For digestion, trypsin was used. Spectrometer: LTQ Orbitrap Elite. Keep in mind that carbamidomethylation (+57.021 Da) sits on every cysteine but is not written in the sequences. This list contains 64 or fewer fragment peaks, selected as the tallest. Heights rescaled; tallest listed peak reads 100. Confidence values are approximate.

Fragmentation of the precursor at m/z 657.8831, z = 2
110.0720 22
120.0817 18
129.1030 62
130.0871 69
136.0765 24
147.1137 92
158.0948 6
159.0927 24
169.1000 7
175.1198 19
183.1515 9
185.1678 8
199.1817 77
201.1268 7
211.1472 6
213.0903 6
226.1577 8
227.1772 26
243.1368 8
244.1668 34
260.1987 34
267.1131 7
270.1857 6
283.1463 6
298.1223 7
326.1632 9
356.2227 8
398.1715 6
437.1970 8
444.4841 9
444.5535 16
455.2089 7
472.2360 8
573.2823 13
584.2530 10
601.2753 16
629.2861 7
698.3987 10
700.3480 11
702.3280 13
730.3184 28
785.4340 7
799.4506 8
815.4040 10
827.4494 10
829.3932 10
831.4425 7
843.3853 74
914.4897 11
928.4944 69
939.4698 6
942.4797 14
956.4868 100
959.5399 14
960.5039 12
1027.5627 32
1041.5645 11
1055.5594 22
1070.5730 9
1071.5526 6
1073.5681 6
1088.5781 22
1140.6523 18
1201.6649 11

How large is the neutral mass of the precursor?
Result 1313.752 Da; calc: (m/z − 1.00728) × 2.

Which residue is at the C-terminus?
Lysine (K)

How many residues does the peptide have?
Peptide length = 10 residues.

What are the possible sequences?
1. LLEWREEVLK (99%)

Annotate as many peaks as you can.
{"y1-H2O+": 129.1030, "y1-NH3+": 130.0871, "y1+": 147.1137, "imm. W": 159.0927, "a2+": 199.1817, "b2+": 227.1772, "int(LE)": 243.1368, "y2+": 260.1987, "b3+": 356.2227, "int(EWR)": 472.2360, "int(EWRE)": 601.2753, "b5+": 698.3987, "a6+": 799.4506, "b6+": 827.4494, "a7+": 928.4944, "b7-NH3+": 939.4698, "b7+": 956.4868, "y7+": 959.5399, "a8+": 1027.5627, "b8+": 1055.5594, "y8-H2O+": 1070.5730, "y8-NH3+": 1071.5526, "y8+": 1088.5781, "y9+": 1201.6649}

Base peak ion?
The ion at m/z 956.4868 is b7+, corresponding to the first 7 residues (LLEWREE), charge 1+.

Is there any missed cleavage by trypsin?
Missed cleavages: 1; C-terminal to R5.

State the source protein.
Prostaglandin-H2 D-isomerase (CLF_113114, H2KVT7, Clonorchis sinensis), residues 187 to 196 (shared; other genes: 2).